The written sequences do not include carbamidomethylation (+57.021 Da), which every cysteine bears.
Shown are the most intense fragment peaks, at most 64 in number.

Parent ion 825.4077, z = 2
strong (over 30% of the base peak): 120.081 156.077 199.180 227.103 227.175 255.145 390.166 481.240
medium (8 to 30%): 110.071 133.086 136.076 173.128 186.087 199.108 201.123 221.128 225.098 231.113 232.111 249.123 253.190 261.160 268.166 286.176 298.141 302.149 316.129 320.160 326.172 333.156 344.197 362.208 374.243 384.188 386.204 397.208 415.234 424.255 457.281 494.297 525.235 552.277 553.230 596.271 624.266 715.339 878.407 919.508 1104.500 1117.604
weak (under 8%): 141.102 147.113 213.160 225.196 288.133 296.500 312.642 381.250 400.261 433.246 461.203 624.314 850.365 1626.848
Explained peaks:
imm. H	110.071
imm. F	120.081
imm. Y	136.076
y1	156.077
int. PE-CO	199.108
a2	199.180
int. FT-CO	221.128
int. PE	227.103
b2	227.175
int. FT-H2O	231.113
int. FT	249.123
y2	255.145
int. LF	261.160
int. APE	298.141
int. FTA-H2O	302.149
int. FTA	320.160
int. PEV	326.172
int. LFT-H2O	344.197
int. LFT	362.208
b3	374.243
y3	384.188
int. PEY	390.166
int. APEV	397.208
int. LFTA	433.246
b4-H2O	457.281
int. APEY	461.203
y4	481.240
y5	552.277
int. PEYY	553.230
int. PEYYA	624.266
y6	715.339
y7	878.407
y9	1104.500
Best candidate: LLFTAPEYYAPEVH
Confidence in the match: good
Next best: none
Modifications: none
Molecular formula: C80H112N16O22
Cleavages seen: 10 of 13
From protein: Titin (TTN, Q8WZ42)
Location: 32333-32346
Protein's organism: Homo sapiens
Order not shown by the fragments: T4-A5, P6-E7

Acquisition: Organism(s): Homo sapiens. The sample: clinical group: histologically normal; time: adult; material: heart; extract: basic reversed-phase peptide fractionation; method: basic reversed-phase fractionation, LTQ Orbitrap Elite; fraction: 13. The data were collected using HCD fragmentation.